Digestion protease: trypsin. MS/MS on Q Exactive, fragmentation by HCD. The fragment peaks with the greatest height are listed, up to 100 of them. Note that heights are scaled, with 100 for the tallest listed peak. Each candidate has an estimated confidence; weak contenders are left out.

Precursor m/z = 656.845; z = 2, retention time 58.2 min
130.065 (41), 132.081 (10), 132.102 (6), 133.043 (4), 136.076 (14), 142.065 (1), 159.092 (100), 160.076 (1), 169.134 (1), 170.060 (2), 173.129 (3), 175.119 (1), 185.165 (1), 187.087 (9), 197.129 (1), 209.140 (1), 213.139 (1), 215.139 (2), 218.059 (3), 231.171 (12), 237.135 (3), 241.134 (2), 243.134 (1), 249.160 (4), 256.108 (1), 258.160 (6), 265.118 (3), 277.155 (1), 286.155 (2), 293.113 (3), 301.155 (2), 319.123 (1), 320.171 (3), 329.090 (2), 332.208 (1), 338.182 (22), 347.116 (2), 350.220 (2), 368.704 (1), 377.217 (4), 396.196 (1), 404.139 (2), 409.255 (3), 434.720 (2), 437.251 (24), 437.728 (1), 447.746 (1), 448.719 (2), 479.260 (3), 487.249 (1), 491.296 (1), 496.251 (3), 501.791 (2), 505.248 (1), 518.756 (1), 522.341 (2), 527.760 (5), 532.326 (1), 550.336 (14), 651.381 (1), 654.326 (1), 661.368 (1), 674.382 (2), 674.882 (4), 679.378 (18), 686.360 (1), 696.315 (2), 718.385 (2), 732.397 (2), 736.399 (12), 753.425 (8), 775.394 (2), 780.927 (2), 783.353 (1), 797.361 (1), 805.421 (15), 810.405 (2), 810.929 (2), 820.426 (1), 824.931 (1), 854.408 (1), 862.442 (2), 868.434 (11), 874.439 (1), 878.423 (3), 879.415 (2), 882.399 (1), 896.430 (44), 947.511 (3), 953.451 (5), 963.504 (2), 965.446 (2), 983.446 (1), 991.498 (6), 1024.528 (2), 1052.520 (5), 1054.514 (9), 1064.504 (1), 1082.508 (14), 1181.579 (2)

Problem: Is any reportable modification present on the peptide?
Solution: Yes (carbamidomethylation on C8).

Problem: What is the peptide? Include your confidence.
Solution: SLHVLEGC[Carbamidomethyl]WVL (very high, 99%)

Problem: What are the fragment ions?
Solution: {"132.102": "y1", "133.043": "C(cam) immonium", "159.092": "W immonium", "173.129": "a2", "209.140": "int. HV-CO", "215.139": "int. LE-CO", "218.059": "int. GC[Carbamidomethyl]", "231.171": "y2", "237.135": "int. HV", "243.134": "int. LE", "258.160": "int. WV-CO", "286.155": "int. WV", "319.123": "int. C[Carbamidomethyl]W-CO", "320.171": "b3-H2O", "338.182": "b3", "347.116": "int. C[Carbamidomethyl]W", "350.220": "int. LHV", "368.704": "b7++", "404.139": "int. GC[Carbamidomethyl]W", "409.255": "a4", "437.251": "b4", "448.719": "b8++", "479.260": "int. HVLE", "522.341": "a5", "532.326": "b5-H2O", "550.336": "b5", "651.381": "a6", "661.368": "b6-H2O", "679.378": "b6", "718.385": "b7-H2O", "736.399": "b7", "868.434": "a8", "878.423": "b8-H2O", "896.430": "b8", "1054.514": "a9", "1064.504": "b9-H2O", "1082.508": "b9", "1181.579": "b10"}

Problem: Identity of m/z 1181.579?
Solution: The ion observed at m/z 1181.579 is b10. It represents the first 10 residues (SLHVLEGCWV), charge 1+.

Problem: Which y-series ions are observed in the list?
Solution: y1 and y2.